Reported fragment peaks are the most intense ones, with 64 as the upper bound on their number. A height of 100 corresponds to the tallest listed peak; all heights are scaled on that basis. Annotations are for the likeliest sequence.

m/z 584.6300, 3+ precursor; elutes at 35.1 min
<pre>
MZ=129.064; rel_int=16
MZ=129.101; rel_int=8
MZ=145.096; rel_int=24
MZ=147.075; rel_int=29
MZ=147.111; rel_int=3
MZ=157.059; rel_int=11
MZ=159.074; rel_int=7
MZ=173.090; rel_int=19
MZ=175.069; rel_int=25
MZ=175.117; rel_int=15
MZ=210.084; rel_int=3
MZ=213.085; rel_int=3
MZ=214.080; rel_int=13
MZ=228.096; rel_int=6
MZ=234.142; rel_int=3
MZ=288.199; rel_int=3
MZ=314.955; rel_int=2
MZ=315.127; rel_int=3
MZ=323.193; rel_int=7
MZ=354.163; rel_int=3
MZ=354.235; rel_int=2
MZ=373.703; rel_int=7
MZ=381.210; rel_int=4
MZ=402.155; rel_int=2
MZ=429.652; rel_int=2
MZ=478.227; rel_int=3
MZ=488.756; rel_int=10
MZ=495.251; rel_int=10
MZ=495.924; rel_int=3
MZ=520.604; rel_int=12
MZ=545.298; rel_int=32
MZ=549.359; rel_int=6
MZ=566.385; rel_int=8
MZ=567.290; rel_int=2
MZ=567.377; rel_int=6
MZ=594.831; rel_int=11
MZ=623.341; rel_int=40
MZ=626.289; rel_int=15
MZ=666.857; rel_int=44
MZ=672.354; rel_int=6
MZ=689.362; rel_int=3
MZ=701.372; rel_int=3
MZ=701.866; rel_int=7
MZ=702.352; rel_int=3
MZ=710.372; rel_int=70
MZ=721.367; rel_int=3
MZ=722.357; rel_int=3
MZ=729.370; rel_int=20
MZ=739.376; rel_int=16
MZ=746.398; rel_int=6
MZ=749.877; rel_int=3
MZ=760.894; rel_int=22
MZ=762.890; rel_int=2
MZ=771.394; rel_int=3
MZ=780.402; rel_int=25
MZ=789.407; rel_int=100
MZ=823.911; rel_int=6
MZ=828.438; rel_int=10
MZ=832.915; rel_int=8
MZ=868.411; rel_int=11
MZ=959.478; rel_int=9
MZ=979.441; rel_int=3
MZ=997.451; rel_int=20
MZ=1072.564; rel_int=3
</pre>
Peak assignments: {"y6": 689.362, "y7": 746.398, "y7(2+)": 373.703, "y9(2+)": 488.756, "y10(2+)": 545.298, "y11(2+)": 594.831, "y12(2+)": 623.341, "y13(2+)": 666.857, "y14(2+)": 710.372, "y15(2+)": 760.894, "y16(2+)": 789.407, "y17(2+)": 832.915, "b2": 175.069, "y6-NH3": 672.354, "y7-NH3": 729.370, "y8-NH3": 828.438, "y9-NH3": 959.478, "y10-NH3": 1072.564, "y14-H2O(2+)": 701.372, "y14-NH3(2+)": 701.866, "y16-H2O(2+)": 780.402, "y17-H2O(2+)": 823.911, "b2-H2O": 157.059, "b3-H2O": 214.080, "b4-H2O": 315.127, "b5-H2O": 402.155, "a2": 147.075, "int(GT)": 159.074}
Hits:
1. SSGTSSGVLMVGPNFRVG	high, 99%
Mods: none
Formula: C74H122N22O25S
Mass error: +0.5 ppm
Explained intensity: 68%
Species: Homo sapiens
Neutral mass: 1750.868 Da
Order not shown by the fragments: M10-V11, P13-G18

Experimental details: Sample species: Homo sapiens. Peptides were fragmented with HCD.